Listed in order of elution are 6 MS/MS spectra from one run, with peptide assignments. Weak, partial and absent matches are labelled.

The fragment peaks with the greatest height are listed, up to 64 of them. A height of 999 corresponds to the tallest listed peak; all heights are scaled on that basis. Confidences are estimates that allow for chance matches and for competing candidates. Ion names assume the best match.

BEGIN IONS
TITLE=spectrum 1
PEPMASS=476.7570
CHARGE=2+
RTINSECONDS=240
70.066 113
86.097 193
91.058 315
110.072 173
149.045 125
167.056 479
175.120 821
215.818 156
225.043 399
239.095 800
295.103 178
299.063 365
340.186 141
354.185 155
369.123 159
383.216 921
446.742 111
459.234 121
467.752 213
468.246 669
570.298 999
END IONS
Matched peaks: 86.097 immonium L/I | 110.072 immonium H | 175.120 y1 | 354.185 b7²⁺ | 383.216 y3 | 467.752 p-H2O²⁺ | 468.246 p-NH3²⁺ | 570.298 b6
Putative IDs:
1) GGLRADHAR (confidence 90%)
Formula: C38H65N17O12
Protein match: Bifunctional NAD(P)H-hydrate repair enzyme (nnrD, Q0RRN2)
Position in protein: 133-141
Taxon: Frankia alni
Neutral mass: 951.499 Da
Stretches of unproven order: G1-D6

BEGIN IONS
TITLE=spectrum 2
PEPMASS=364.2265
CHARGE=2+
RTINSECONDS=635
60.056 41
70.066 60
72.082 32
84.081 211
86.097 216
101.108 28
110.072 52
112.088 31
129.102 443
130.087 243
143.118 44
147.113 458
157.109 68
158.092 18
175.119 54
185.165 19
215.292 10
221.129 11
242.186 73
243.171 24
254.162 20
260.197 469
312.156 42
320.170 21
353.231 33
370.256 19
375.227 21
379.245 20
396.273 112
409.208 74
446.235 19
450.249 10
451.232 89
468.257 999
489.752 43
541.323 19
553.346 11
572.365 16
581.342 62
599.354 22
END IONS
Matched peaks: 70.066 immonium P | 72.082 immonium V | 112.088 immonium R-NH3 | 254.162 b2 | 353.231 b3 | 375.227 y4
Putative IDs:
1) RPVSVAV (confidence 75%)
2) GVPVTVR (confidence 5%)
Neutral mass: 726.438 Da

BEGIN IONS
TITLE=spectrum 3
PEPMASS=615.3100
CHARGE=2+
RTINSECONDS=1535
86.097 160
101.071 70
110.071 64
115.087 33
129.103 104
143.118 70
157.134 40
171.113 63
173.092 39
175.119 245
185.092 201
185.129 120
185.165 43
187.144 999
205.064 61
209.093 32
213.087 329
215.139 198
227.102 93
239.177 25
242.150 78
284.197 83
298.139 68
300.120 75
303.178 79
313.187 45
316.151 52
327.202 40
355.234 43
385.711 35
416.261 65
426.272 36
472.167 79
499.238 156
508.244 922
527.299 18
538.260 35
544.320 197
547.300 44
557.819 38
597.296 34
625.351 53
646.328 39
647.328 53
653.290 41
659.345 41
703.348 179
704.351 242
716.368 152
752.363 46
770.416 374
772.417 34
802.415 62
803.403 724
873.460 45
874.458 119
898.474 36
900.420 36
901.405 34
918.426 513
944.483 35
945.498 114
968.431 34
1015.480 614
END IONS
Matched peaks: 86.097 immonium L/I | 101.071 immonium Q | 175.119 y1 | 185.092 int PD-CO | 187.144 a2 | 213.087 int PD | 215.139 b2 | 242.150 int QL | 284.197 a3 | 300.120 int PDS | 303.178 y2 | 416.261 y3 | 472.167 int PDSGD | 499.238 y9-H2O²⁺ | 508.244 y9²⁺ | 527.299 y4-NH3 | 544.320 y4 | 659.345 y5 | 716.368 y6 | 803.403 y7 | 900.420 y8-H2O | 901.405 y8-NH3 | 918.426 y8 | 1015.480 y9
Putative IDs:
1) TLPDSGDQLQR (confidence 99%)
Formula: C50H84N16O20
Protein match: Integral membrane protein (FRAAL0036, Q0RUM0)
Position in protein: 190-200
Taxon: Frankia alni
Neutral mass: 1228.605 Da
Stretches of unproven order: T1-L2
Probable second peptide in the scan: LAVAAVGGSQQAR (2+, m/z 614.34): 185.129 b2 | 355.234 b4 | 426.272 b5 | 646.328 y6 | 703.348 y7 | 802.415 y8 | 873.460 y9

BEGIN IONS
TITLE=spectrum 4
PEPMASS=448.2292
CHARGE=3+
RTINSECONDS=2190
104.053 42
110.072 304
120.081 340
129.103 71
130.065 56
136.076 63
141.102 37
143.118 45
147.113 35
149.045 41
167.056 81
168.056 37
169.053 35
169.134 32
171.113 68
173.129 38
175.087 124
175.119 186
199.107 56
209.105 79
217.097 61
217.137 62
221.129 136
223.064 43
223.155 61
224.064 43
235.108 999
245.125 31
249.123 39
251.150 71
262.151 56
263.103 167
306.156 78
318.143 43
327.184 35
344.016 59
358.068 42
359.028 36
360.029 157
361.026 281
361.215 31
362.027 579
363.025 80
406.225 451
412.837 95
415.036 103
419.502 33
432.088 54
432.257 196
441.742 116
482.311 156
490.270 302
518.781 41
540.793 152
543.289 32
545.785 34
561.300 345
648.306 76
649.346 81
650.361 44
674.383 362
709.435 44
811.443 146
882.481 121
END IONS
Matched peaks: 110.072 immonium H | 120.081 immonium F | 143.118 int AV-CO | 171.113 int AV | 175.119 y1 | 199.107 int TP | 209.105 int AH | 221.129 int FT-CO | 223.155 int HL-CO | 235.108 a2 | 245.125 y2-NH3 | 249.123 int FT | 251.150 int HL | 262.151 y2 | 263.103 b2 | 306.156 int PAH | 327.184 y9³⁺ | 361.215 y3 | 406.225 y7²⁺ | 432.257 y4 | 441.742 y8²⁺ | 490.270 y9²⁺ | 540.793 y10²⁺ | 543.289 y5-H2O | 561.300 y5 | 674.383 y6 | 811.443 y7 | 882.481 y8
Putative IDs:
1) DFTPAHLEAVSR (confidence 99%)
Formula: C59H91N17O19
Protein match: Endopeptidase IV (Protease IV, signal peptide peptidase) (sppA, Q0RCG7)
Position in protein: 179-190
Taxon: Frankia alni
Neutral mass: 1341.666 Da
Stretches of unproven order: D1-F2

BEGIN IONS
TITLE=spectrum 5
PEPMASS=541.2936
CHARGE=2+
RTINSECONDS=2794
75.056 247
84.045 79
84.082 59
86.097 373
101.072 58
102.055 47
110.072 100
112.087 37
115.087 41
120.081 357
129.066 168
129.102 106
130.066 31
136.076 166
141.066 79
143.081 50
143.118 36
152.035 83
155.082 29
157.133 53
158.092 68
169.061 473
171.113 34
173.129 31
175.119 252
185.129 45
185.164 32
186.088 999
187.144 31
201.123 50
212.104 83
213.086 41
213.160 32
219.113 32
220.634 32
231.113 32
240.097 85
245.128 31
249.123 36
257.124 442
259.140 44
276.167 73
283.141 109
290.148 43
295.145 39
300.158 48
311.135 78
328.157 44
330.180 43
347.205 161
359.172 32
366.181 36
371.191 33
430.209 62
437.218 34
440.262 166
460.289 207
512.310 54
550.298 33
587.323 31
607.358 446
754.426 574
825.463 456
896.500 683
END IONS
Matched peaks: 84.045 immonium Q-NH3 | 86.097 immonium L/I | 101.072 immonium Q | 112.087 immonium R-NH3 | 115.087 int AA-CO | 120.081 immonium F | 143.081 int AA | 157.133 int LA-CO | 158.092 a2 | 169.061 b2-NH3 | 175.119 y1 | 185.129 int LA | 186.088 b2 | 219.113 int AF | 240.097 b3-NH3 | 257.124 b3 | 259.140 y2-NH3 | 276.167 y2 | 290.148 int AAF | 295.145 int FF | 311.135 b4-NH3 | 330.180 y3-NH3 | 347.205 y3 | 366.181 int AFF | 437.218 int AAFF | 460.289 y4 | 607.358 y5 | 754.426 y6 | 825.463 y7 | 896.500 y8
Putative IDs:
1) GQAAFFLATR (confidence 99%)
Formula: C50H76N14O13
Protein match: NAD(+) kinase (FRAAL0513, Q0RTB3)
Position in protein: 27-36
Taxon: Frankia alni
Neutral mass: 1080.573 Da
Stretches of unproven order: G1-Q2

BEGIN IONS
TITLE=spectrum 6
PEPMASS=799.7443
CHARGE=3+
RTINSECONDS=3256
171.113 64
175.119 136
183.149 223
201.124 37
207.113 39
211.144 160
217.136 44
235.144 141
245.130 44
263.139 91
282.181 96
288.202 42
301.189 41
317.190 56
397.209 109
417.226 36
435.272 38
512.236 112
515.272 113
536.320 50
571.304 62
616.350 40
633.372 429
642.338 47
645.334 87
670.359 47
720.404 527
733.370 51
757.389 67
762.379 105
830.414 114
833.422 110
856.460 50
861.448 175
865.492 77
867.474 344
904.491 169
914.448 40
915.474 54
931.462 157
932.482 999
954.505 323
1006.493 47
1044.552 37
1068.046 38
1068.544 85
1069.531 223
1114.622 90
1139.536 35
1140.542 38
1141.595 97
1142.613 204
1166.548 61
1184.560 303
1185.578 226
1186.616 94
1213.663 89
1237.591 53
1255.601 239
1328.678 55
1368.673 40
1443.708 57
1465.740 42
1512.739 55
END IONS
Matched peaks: 175.119 y1 | 183.149 int PL-CO | 211.144 int PL | 235.144 a2 | 245.130 b2-H2O | 263.139 b2 | 282.181 int APL | 288.202 y2 | 317.190 y5²⁺ | 397.209 int PLAD | 435.272 y3 | 512.236 int PLADD | 515.272 b9²⁺ | 536.320 y4 | 616.350 y5-NH3 | 633.372 y5 | 720.404 y6 | 733.370 y13²⁺ | 762.379 b6 | 830.414 b15-H2O²⁺ | 861.448 b7 | 867.474 y7 | 904.491 a8 | 932.482 b8 | 954.505 y8 | 1068.046 y19²⁺ | 1068.544 y19²⁺+i | 1069.531 y9 | 1114.622 a10 | 1142.613 b10 | 1166.548 y10-H2O | 1184.560 y10 | 1213.663 b11 | 1237.591 y11-H2O | 1255.601 y11 | 1328.678 b12 | 1368.673 y12 | 1443.708 b13 | 1465.740 y13 | 1512.739 b14-H2O
Putative IDs:
1) VYVERDVAPLADDSFSPTFLR (confidence 99%)
Formula: C109H165N27O34
Protein match: Epimerase/dehydratase (FRAAL6256, Q0RCE6)
Position in protein: 143-163
Taxon: Frankia alni
Neutral mass: 2396.211 Da
Stretches of unproven order: V1-Y2, V3-D6
Probable second peptide in the scan: AVLGMADVVVANDPITGQGANNAAK (3+, m/z 799.41): 171.113 b2 | 645.334 y7 | 757.389 b8 | 856.460 b9 | 931.462 y10 | 1141.595 y12

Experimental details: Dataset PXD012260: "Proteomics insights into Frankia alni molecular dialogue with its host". Sample source (organism): Frankia alni ACN14a. The peptides result from digestion with trypsin. The mass spectrometer was Q Exactive.